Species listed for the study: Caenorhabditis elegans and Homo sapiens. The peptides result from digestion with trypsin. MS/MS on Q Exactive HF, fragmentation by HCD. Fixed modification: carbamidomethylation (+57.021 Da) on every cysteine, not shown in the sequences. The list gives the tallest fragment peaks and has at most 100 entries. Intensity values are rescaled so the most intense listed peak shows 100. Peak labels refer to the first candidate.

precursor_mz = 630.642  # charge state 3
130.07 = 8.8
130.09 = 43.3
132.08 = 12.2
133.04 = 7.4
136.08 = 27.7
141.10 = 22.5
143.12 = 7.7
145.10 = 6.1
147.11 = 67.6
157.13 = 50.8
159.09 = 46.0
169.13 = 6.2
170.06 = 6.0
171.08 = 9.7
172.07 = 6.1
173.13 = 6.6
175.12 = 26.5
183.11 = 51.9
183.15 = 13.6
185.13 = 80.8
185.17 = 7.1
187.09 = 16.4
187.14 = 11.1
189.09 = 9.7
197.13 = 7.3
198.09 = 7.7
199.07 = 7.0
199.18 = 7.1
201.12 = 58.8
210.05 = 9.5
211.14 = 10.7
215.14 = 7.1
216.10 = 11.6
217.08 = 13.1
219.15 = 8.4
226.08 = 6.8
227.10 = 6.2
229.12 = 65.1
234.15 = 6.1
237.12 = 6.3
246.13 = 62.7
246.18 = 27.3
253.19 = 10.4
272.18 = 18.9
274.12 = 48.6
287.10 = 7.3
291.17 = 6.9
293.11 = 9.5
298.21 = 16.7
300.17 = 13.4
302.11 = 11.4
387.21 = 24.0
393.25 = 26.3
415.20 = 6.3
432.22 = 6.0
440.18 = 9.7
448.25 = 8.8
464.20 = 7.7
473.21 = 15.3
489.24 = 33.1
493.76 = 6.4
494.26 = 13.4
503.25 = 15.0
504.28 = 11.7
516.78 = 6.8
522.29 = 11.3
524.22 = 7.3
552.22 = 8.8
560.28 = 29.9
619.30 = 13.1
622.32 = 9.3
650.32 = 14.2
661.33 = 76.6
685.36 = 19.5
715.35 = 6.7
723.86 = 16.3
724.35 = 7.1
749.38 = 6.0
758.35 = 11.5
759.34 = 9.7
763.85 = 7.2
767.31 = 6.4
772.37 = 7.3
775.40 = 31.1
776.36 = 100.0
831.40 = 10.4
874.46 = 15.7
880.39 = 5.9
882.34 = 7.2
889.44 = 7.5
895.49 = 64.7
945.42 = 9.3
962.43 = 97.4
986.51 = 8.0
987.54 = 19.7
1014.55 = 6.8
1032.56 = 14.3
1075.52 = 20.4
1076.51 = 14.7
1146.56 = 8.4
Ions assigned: y1 (147.11), y2 (246.18), y3 (393.25), y3++ (197.13), y4 (522.29), y5 (685.36), y7 (895.49), y7++ (448.25), y8 (1032.56), y8++ (516.78), y12++ (723.86), y14++ (831.40), b2 (229.12), y1-NH3 (130.09), y8-H2O (1014.55), y13-NH3++ (772.37), y15-NH3++ (880.39), a2 (201.12), internal-NGD (287.10), internal-YEF (440.18), internal-PIYE (503.25), internal-PIYEF (650.32), imm(Y) (136.08)
ID: LDTNGDNQHPIYEFVK
ID confidence: confident, 99%
Mods: none; Theoretical neutral mass: 1888.8955 Da; Species: Caenorhabditis elegans; Measured neutral mass: 1888.904 Da